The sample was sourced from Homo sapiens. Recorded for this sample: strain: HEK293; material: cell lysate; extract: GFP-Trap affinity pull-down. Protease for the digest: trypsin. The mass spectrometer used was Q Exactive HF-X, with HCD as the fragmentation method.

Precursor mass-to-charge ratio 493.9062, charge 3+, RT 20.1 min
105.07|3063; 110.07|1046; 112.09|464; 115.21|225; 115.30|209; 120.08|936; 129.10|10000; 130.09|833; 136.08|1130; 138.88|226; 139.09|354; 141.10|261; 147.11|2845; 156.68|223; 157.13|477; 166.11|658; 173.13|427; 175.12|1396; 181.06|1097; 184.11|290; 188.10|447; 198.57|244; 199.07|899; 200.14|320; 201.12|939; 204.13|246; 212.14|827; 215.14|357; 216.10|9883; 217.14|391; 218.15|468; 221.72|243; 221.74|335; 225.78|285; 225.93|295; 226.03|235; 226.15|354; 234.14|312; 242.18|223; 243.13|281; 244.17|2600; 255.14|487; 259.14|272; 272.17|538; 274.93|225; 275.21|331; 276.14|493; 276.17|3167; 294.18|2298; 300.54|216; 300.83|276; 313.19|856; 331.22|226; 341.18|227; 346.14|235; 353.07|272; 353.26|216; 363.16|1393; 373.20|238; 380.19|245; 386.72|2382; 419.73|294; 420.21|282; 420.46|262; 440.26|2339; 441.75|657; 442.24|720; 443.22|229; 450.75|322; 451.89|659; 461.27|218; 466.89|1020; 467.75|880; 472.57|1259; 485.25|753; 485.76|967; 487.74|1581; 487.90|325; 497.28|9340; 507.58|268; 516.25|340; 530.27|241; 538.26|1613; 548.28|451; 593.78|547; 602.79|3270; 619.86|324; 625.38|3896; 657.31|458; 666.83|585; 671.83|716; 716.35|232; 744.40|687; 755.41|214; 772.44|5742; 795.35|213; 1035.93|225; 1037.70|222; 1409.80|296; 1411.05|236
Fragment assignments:
112.09 imm R-NH3
166.11 y(2)++
175.12 y(1)
212.14 b(2)-CH4SO
276.14 b(2)
331.22 y(2)
341.18 b(3)-CH4SO
472.57 p-CH4SO+++
487.74 y(8)++
487.90 p-H2O+++
538.26 y(9)++
593.78 y(10)-H2O++
602.79 y(10)++
666.83 y(11)++
716.35 b(6)
Best hit: M[Oxidation]KETPLSNCERR (confidence 90%)
PTMs: oxidation on M1 | Elemental formula: C58H102N20O21S2 | Calculated mass: 1478.6970 Da | Explained intensity: 13% | From protein: Exosome complex component RRP45 (EXOSC9, Q06265) | Protein positions: 1-12 | Organism: Homo sapiens